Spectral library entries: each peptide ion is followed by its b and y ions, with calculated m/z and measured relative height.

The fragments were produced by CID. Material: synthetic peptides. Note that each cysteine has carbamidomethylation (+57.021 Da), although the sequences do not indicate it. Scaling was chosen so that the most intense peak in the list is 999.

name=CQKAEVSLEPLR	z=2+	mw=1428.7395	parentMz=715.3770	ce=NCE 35
  1013.563, 999 <y9>
  385.256, 599 <y3>
  813.483, 599 <y7>
  942.525, 599 <y8>
  571.779, 400 <b10 2+>
  514.298, 300 <y4>
  1045.498, 300 <b9>
  1141.658, 300 <y10>
  1255.635, 300 <b11>
  289.096, 200 <b2>
  488.229, 200 <b4>
  617.271, 200 <b5>
  627.382, 200 <y5>
  628.321, 200 <b11 2+>
  1142.551, 200 <b10>
  417.191, 100 <b3>
END

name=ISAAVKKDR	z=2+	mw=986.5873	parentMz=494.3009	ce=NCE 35
  437.759, 999 <y8 2+>
  394.243, 714 <y7 2+>
  546.336, 714 <y4>
  175.119, 628 <y1>
  813.483, 628 <b8>
  418.241, 457 <y3>
  645.404, 457 <y5>
  343.198, 228 <b4>
  787.478, 228 <y7>
  358.724, 200 <y6 2+>
  442.266, 200 <b5>
  716.441, 200 <y6>
  272.160, 114 <b3>
  290.146, 114 <y2>
  698.456, 114 <b7>
  201.123, 86 <b2>
  285.684, 86 <b6 2+>
  570.361, 86 <b6>
  874.510, 86 <y8>
  323.206, 57 <y5 2+>
  273.672, 29 <y4 2+>
END

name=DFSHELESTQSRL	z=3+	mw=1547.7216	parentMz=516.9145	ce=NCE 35
  709.321, 999 <b12 2+>
  473.201, 599 <b8 2+>
  503.294, 599 <y4>
  375.235, 466 <y3>
  429.685, 333 <b7 2+>
  587.754, 266 <b10 2+>
  858.363, 266 <b7>
  346.190, 200 <y6 2+>
  691.373, 200 <y6>
  302.674, 133 <y5 2+>
  467.254, 133 <y8 2+>
  604.341, 133 <y5>
  643.820, 133 <y11 2+>
  523.725, 67 <b9 2+>
  631.270, 67 <b11 2+>
  729.320, 67 <b6>
END

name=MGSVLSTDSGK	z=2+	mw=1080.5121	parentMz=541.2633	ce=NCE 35
  707.357, 999 <y7>
  594.273, 899 <y6>
  488.254, 240 <b5>
  950.479, 240 <y10>
  893.457, 200 <y9>
  507.241, 170 <y5>
  806.425, 170 <y8>
  375.170, 120 <b4>
  276.101, 100 <b3>
  291.166, 60 <y3>
  406.193, 60 <y4>
  189.069, 50 <b2>
  791.360, 50 <b8>
  575.286, 30 <b6>
  354.182, 20 <y7 2+>
  447.232, 20 <y9 2+>
  676.333, 10 <b7>
END

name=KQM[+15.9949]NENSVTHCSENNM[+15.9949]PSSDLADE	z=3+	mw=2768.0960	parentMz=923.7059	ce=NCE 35
  968.883, 999 <b16 2+>
  833.352, 430 <y8>
  1254.015, 330 <b22 2+>
  1218.497, 270 <b21 2+>
  1161.955, 150 <b20 2+>
  895.365, 140 <b15 2+>
  781.322, 120 <b13 2+>
  1060.925, 110 <b18 2+>
  961.381, 100 <y17 2+>
  838.344, 90 <b14 2+>
  1104.441, 90 <b19 2+>
  1311.529, 70 <b23 2+>
  1061.918, 50 <y19 2+>
  980.388, 40 <y9>
  1017.409, 30 <b17 2+>
  1208.474, 30 <y11>
  593.269, 20 <b10 2+>
  649.268, 20 <y6>
  716.801, 20 <b12 2+>
  848.357, 20 <b7>
  911.846, 20 <y16 2+>
  947.425, 20 <b8>
  1094.431, 20 <y10>
  334.124, 10 <y3>
  447.209, 10 <y4>
  562.235, 10 <y5>
  673.285, 10 <b11 2+>
  761.325, 10 <b6>
  1004.897, 10 <y18 2+>
END

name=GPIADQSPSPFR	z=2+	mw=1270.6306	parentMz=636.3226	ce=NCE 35
  603.325, 999 <y5>
  690.357, 709 <y6>
  1004.480, 659 <y9>
  933.442, 559 <y8>
  818.416, 430 <y7>
  419.240, 250 <y3>
  669.320, 240 <b7>
  454.230, 200 <b5>
  582.288, 160 <b6>
  853.405, 120 <b9>
  339.203, 100 <b4>
  268.166, 90 <b3>
  506.272, 90 <y4>
  1117.564, 90 <y10>
  1097.526, 70 <b11>
  559.285, 60 <y10 2+>
  607.812, 60 <y11 2+>
  766.373, 30 <b8>
  409.711, 20 <y7 2+>
  322.187, 10 <y2>
  467.225, 10 <y8 2+>
END

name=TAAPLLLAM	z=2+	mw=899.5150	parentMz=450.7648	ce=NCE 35
  567.350, 999 <b6>
  751.471, 779 <b8>
  334.180, 639 <y3>
  680.434, 549 <b7>
  657.400, 270 <y6>
  150.058, 250 <y1>
  221.095, 230 <y2>
  244.129, 60 <b3>
  341.182, 60 <b4>
  173.092, 40 <b2>
  728.438, 10 <y7>
END

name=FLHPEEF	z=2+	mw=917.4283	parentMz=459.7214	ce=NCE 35
  753.357, 999 <b6>
  166.086, 460 <y1>
  377.182, 370 <b6 2+>
  398.219, 240 <b3>
  521.224, 180 <y4>
  624.314, 130 <b5>
  658.283, 130 <y5>
  261.160, 100 <b2>
  386.187, 60 <y6 2+>
  424.171, 50 <y3>
  295.129, 40 <y2>
  329.645, 20 <y5 2+>
  771.367, 20 <y6>
END

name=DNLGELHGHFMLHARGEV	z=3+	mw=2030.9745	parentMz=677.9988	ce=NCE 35
  845.418, 999 <y15 2+>
  695.844, 260 <y12 2+>
  901.960, 240 <y16 2+>
  627.314, 210 <y11 2+>
  668.347, 190 <y6>
  752.385, 150 <y13 2+>
  816.907, 100 <y14 2+>
  531.289, 90 <y5>
  781.432, 90 <y7>
  626.282, 80 <b11 2+>
  836.390, 80 <b8>
  230.077, 70 <b2>
  560.762, 70 <b10 2+>
  530.274, 60 <y9 2+>
  598.803, 60 <y10 2+>
  912.472, 60 <y8>
  751.354, 50 <b13 2+>
  779.368, 50 <b7>
  786.872, 50 <b14 2+>
  642.309, 40 <b6>
  334.677, 30 <y6 2+>
  973.449, 30 <b9>
  1059.540, 30 <y9>
  343.161, 20 <b3>
  391.219, 20 <y7 2+>
  456.740, 20 <y8 2+>
  460.251, 20 <y4>
  487.228, 20 <b9 2+>
  529.225, 20 <b5>
  893.434, 20 <b16 2+>
  957.955, 20 <b17 2+>
  864.923, 10 <b15 2+>
  958.981, 10 <y17 2+>
  1253.621, 10 <y11>
END

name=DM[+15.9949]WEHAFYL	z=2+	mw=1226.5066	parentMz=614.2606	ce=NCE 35
  548.713, 999 <b8 2+>
  933.356, 490 <b7>
  295.165, 270 <y2>
  1096.419, 240 <b8>
  483.229, 210 <y7 2+>
  965.452, 70 <y7>
  467.182, 60 <b7 2+>
  578.192, 50 <b4>
  263.070, 30 <b2>
  556.747, 30 <y8 2+>
  442.234, 20 <y3>
  513.271, 20 <y4>
  650.330, 20 <y5>
  715.250, 20 <b5>
  786.288, 20 <b6>
  449.149, 10 <b3>
  779.372, 10 <y6>
END

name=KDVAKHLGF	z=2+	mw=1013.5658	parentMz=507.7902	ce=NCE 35
  886.478, 999 <y8>
  396.740, 905 <b7 2+>
  425.251, 641 <b8 2+>
  473.251, 603 <y4>
  771.451, 565 <y7>
  542.330, 415 <b5>
  443.743, 396 <y8 2+>
  672.383, 358 <y6>
  223.108, 207 <y2>
  244.129, 189 <b2>
  601.346, 189 <y5>
  336.192, 170 <y3>
  343.198, 170 <b3>
  414.235, 170 <b4>
  792.473, 151 <b7>
  166.086, 132 <y1>
  679.389, 132 <b6>
  386.229, 38 <y7 2+>
  340.198, 19 <b6 2+>
  849.494, 19 <b8>
END